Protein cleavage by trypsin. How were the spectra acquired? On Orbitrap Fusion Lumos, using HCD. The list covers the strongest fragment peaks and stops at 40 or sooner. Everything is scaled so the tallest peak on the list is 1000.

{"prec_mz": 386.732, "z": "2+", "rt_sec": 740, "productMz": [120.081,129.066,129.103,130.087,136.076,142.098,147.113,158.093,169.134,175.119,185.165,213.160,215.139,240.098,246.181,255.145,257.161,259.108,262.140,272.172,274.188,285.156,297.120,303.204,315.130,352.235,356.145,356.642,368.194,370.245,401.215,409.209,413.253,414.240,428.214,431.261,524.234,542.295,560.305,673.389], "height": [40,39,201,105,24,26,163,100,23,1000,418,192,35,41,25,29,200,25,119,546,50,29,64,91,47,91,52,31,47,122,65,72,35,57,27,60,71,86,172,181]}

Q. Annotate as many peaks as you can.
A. 129.103 y1-18 | 130.087 y1-17 | 147.113 y1 | 185.165 a2 | 213.160 b2 | 246.181 y2 | 285.156 QGV internal | 297.120 EQG-18 internal | 303.204 y3 | 315.130 EQG internal | 413.253 y4-18 | 428.214 LEQG internal | 431.261 y4 | 542.295 y5-18 | 560.305 y5 | 673.389 y6

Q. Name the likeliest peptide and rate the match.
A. VLEQGVK, almost certain

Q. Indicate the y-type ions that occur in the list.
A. y1, y2, y3, y4, y5 and y6.

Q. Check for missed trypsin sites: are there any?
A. No.